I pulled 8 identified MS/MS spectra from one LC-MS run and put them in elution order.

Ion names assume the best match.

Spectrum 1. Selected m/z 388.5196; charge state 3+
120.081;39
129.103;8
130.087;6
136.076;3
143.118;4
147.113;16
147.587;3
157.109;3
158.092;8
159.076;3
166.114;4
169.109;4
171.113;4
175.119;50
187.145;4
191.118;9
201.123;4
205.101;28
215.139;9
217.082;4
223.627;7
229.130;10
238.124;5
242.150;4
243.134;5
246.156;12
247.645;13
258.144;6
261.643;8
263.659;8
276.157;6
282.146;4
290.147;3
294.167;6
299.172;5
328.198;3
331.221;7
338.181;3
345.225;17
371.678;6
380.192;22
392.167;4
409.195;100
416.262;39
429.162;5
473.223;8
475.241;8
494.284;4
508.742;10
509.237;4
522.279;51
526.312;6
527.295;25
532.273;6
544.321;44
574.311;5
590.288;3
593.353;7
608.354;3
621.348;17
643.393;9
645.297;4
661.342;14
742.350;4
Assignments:
  175.119 y1+ +R
  331.221 y2+ +R
  166.114 y2++
  223.627 y3++ +D
  380.192 y6++ +PTD
  473.223 y8++ +GE
  508.742 y9++ +A
  157.109 y1-H2O+
  158.092 y1-NH3+
  645.297 y5-NH3+
  742.350 y6-NH3+
  371.678 y6-NH3++
  191.118 a2+
  429.162 internal PTDD
  120.081 immonium F
Match: FAGEPTDDRR (99%)
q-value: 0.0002
Precursor neutral mass: 1162.537 Da
Another precursor seems to contribute: RHDIVQAVAR (3+), giving y2+ 246.156, b2+ 294.167, y3+ 345.225, b3+ 409.195, y4+ 416.262, b4+ 522.279, y5+ 544.321, b5+ 621.348, y6+ 643.393

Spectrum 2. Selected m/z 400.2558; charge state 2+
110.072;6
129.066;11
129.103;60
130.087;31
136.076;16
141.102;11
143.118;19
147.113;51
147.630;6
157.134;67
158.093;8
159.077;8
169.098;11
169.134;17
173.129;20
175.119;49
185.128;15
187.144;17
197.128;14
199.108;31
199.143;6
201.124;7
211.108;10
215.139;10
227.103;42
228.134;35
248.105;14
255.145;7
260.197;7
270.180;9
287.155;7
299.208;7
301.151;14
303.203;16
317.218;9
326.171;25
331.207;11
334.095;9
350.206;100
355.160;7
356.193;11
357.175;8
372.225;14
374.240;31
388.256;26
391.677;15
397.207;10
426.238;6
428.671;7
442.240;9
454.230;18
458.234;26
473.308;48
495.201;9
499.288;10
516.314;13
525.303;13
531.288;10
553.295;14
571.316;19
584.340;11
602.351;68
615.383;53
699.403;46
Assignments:
  147.113 y1+ +K
  260.197 y2+ +I
  317.218 y3+ +G
  388.256 y4+ +A
  516.314 y5+ +Q
  615.383 y6+ +V
  185.128 b2+ +AI
  129.103 y1-H2O+
  130.087 y1-NH3+
  299.208 y3-H2O+
  499.288 y5-NH3+
  157.134 a2+
  356.193 internal VQAG
Match: AIVQAGIK (99%)
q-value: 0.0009
Precursor neutral mass: 798.497 Da
Another precursor seems to contribute: VPEVAGVK (2+), giving b2+ 197.128, y3+ 303.203, b3+ 326.171, y4+ 374.240, y5+ 473.308, b6+ 553.295, y6+ 602.351, y7+ 699.403

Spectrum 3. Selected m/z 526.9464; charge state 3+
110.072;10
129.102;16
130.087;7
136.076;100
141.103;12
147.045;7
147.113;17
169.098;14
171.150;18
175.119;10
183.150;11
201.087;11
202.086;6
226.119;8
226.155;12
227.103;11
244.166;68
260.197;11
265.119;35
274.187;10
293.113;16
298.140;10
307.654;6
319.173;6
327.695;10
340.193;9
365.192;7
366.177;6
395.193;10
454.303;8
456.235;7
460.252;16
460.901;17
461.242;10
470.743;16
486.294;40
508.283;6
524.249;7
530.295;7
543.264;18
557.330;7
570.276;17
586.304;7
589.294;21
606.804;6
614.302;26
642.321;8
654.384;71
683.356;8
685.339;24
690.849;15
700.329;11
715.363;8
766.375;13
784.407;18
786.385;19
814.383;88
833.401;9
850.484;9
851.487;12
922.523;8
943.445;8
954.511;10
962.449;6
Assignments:
  175.119 y1+ +R
  319.173 y3+ +SG
  456.235 y4+ +H
  570.276 y5+ +N
  683.356 y6+ +I
  784.407 y7+ +T
  954.511 y9+ +GI
  606.804 y11++ +EE
  642.321 y12++ +A
  690.849 y13++ +P
  460.901 y13+++
  171.150 a2+
  110.072 immonium H
Match: VVPAEEGITINHSGR (90%)
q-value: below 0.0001
Precursor neutral mass: 1577.817 Da
Another precursor seems to contribute: RGSGQGAAEIPAPEIK (3+), giving y1+ 147.113, y2+ 260.197, y4+ 486.294, b6+ 543.264, y5+ 557.330, b7+ 614.302, y6+ 654.384, b8+ 685.339, b9+ 814.383

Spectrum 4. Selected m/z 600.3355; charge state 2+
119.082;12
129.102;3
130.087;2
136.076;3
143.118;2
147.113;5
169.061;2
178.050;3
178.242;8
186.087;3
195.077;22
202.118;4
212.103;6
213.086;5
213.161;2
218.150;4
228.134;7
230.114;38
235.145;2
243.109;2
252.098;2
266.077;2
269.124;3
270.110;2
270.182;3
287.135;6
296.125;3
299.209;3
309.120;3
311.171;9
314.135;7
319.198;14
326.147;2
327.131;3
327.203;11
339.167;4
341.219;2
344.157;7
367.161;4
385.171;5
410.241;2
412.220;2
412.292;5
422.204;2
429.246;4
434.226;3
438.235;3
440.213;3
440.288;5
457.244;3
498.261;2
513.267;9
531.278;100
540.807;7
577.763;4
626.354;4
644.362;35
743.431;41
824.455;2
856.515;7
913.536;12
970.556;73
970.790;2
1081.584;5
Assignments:
  147.113 y1+ +K
  218.150 y2+ +A
  319.198 y3+ +T
  434.226 y4+ +D
  531.278 y5+ +P
  644.362 y6+ +L
  743.431 y7+ +V
  856.515 y8+ +I
  913.536 y9+ +G
  970.556 y10+ +G
  230.114 b2+ +TQ
  287.135 b3+ +G
  344.157 b4+ +G
  457.244 b5+ +I
  129.102 y1-H2O+
  130.087 y1-NH3+
  513.267 y5-H2O+
  626.354 y6-H2O+
  1081.584 y11-NH3+
  540.807 y11-H2O++
  212.103 b2-H2O+
  213.086 b2-NH3+
  269.124 b3-H2O+
  270.110 b3-NH3+
  326.147 b4-H2O+
  327.131 b4-NH3+
  440.213 b5-NH3+
  202.118 a2+
  429.246 a5+
  186.087 internal QG
  213.161 internal IV
  228.134 internal GGI
  243.109 internal QGG
  270.182 internal GIV
  296.125 internal PDT-H2O
  314.135 internal PDT
  327.203 internal GGIV
  385.171 internal PDTA
Match: TQGGIVLPDTAK (99%)
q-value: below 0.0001
Taxon: Moorella thermoacetica
Precursor neutral mass: 1198.656 Da

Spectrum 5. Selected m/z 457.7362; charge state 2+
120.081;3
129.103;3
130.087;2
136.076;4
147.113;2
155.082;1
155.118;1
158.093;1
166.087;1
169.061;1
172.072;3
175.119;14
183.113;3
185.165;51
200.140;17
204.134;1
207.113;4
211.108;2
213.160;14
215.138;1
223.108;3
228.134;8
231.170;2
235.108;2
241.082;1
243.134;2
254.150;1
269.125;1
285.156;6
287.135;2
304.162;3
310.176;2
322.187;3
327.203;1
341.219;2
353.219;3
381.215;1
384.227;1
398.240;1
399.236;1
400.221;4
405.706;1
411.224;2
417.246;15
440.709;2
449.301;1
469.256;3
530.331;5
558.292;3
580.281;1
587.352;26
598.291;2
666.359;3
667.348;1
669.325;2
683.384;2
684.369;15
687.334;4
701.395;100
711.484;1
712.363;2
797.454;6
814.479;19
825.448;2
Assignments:
  147.113 y1+ +K
  310.176 y2+ +Y
  411.224 y3+ +T
  558.292 y4+ +F
  687.334 y5+ +E
  228.134 b2+ +NL
  129.103 y1-H2O+
  130.087 y1-NH3+
  669.325 y5-H2O+
  211.108 b2-NH3+
  200.140 a2+
  120.081 immonium F
  136.076 immonium Y
Match: NLEFTYK (90%)
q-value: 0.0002
Precursor neutral mass: 913.458 Da
Another precursor seems to contribute: VLNGILER (2+), giving y1+ 175.119, b2+ 213.160, y2+ 304.162, b3+ 327.203, b4+ 384.227, y3+ 417.246, y4+ 530.331, y5+ 587.352, y6+ 701.395, y7+ 814.479

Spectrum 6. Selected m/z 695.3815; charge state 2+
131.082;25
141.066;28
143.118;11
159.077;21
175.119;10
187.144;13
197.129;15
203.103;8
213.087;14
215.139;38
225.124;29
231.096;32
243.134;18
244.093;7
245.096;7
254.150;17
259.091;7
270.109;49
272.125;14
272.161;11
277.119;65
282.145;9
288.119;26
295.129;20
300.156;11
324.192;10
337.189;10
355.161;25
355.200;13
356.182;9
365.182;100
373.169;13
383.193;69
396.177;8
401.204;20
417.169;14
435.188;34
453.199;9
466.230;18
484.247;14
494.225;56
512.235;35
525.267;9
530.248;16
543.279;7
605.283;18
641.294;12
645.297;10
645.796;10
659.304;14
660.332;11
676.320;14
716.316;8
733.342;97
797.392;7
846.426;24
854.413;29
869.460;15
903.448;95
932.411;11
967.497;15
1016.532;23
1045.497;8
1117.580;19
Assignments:
  175.119 y1+ +R
  660.332 y6+
  797.392 y7+ +H
  854.413 y8+ +G
  967.497 y9+ +I
  225.124 b2+ +(-17.03)-QI
  324.192 b3+ +V
  197.129 a2+
Match: (-17.03)-QIVVIGHGAEEVR (90%)
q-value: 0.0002
Precursor neutral mass: 1388.748 Da
Another precursor seems to contribute: DGVTLGIGAGQMNR (2+), giving b3+ 272.125, b6+ 543.279, y5+ 605.283, y6+ 676.320, y7+ 733.342, y8+ 846.426, y9+ 903.448, y10+ 1016.532, y11+ 1117.580

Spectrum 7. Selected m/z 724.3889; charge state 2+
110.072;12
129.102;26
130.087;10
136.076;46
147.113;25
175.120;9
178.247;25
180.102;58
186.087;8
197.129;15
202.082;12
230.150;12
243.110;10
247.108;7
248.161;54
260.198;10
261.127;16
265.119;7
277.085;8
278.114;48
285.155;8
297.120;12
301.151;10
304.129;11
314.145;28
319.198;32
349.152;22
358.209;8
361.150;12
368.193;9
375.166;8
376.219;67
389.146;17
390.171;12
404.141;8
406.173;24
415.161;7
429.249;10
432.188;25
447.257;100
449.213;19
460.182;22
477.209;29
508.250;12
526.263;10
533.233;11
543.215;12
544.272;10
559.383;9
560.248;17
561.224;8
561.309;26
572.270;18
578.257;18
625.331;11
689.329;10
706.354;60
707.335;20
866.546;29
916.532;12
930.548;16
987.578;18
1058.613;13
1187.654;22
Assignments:
  147.113 y1+ +K
  260.198 y2+ +L
  559.383 y5+ +SLV
  916.532 y8+ +DEI
  987.578 y9+ +A
  1058.613 y10+ +A
  1187.654 y11+ +E
  261.127 b2+ +LM(+15.99)
  390.171 b3+ +E
  129.102 y1-H2O+
  130.087 y1-NH3+
  197.129 b2-CH4SO+
Match: LM(+15.99)EAADEISLVLK (90%)
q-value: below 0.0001
Taxon: Moorella thermoacetica
Precursor neutral mass: 1446.763 Da

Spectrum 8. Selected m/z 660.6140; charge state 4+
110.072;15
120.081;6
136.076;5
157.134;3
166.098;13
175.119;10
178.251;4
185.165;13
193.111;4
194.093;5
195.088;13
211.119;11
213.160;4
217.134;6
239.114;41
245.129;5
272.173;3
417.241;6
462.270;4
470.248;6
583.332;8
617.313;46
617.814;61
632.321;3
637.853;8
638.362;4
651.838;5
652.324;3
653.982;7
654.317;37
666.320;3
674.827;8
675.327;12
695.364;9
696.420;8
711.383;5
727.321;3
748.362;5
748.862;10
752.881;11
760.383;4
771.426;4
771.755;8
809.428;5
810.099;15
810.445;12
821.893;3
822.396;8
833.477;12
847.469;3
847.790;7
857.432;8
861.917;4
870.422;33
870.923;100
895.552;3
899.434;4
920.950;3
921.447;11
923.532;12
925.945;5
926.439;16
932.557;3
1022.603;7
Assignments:
  175.119 y1+ +R
  470.248 y4+ +HTG
  583.332 y5+ +L
  696.420 y6+ +L
  833.477 y7+ +H
  417.241 y7++
  637.853 y12++
  695.364 y13++ +D
  752.881 y14++ +D
  809.428 y15++ +I
  771.426 y21+++
  213.160 b2+ +VL
  810.445 b7+
  923.532 b8+ +L
  462.270 b8++
  1022.603 b9+ +V
  185.165 a2+
  110.072 immonium H
  771.755 y21+++ isotope
Match: VLDTRPQLVIDDGGDLVHLLHTGR (99%)
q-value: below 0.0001
Precursor neutral mass: 2638.427 Da

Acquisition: Origin (species): Moorella thermoacetica ATCC 39073. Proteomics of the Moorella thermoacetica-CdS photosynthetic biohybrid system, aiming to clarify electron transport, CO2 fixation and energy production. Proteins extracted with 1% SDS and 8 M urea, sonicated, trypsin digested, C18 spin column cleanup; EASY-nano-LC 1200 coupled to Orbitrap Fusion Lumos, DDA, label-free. Experimental condition: strain: ATCC 39073. The sample was digested using trypsin. The peptide ions were fragmented by HCD; the mass spectrometer was Orbitrap Fusion Lumos.